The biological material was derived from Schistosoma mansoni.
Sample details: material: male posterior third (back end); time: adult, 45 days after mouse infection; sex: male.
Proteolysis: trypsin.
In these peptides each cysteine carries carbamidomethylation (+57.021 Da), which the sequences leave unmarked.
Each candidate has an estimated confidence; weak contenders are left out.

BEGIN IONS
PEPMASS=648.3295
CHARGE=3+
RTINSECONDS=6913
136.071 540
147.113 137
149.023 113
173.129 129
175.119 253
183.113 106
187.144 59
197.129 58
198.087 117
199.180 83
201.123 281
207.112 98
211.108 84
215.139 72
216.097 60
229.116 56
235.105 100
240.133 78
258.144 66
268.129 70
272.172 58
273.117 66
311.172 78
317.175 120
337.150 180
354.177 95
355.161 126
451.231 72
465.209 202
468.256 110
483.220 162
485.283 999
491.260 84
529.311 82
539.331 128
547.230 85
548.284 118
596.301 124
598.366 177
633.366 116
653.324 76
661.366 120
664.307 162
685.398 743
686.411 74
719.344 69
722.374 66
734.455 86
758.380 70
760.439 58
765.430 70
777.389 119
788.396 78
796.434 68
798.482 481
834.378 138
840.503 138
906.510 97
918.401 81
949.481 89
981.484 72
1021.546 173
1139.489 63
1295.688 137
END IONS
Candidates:
* KALSAFFLFCNDERPK (90%)
Mods: only the fixed ones | Elemental formula: C89H135N23O24S | Precursor error: -5.4 ppm | Bonds covered: 5 of 15 | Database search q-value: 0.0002 | Protein match: High mobility group B1 (HMGB1, Q6RYS1) | Residues: 98-113 | Organism: Schistosoma mansoni | Precursor neutral mass: 1941.967 Da | Residues whose order the peaks leave open: K1-F7, L8-F9, N11-D12, E13-P15
Fragment annotation: 147.11 y1, 183.11 b2-NH3, 529.31 y4, 758.38 y6, 765.43 b7, 918.40 y7